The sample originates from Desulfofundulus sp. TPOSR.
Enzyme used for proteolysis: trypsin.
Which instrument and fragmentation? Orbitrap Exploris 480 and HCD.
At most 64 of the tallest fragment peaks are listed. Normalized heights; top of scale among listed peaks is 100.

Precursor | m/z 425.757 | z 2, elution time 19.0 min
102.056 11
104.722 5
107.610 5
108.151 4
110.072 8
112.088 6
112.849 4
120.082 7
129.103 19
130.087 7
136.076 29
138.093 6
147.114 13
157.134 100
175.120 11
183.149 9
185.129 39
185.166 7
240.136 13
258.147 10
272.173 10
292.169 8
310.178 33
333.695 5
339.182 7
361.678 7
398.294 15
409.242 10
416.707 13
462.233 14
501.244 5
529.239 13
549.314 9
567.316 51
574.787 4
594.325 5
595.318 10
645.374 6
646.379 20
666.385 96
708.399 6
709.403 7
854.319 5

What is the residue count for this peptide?
8 residues.

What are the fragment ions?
{"y1 +K": 147.114, "y2 +Y": 310.178, "y3 +V": 409.242, "y5 +GT": 567.316, "y6 +V": 666.385, "y6++": 333.695, "b2 +AL": 185.129, "y1-H2O": 129.103, "y1-NH3": 130.087, "y2-H2O": 292.169, "y5-H2O": 549.314, "a2": 157.134, "internal-VGT-H2O": 240.136, "internal-VGT": 258.147, "immonium Y": 136.076}

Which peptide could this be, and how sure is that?
ALVGTVYK
Certainty: 0.98
Other candidates: none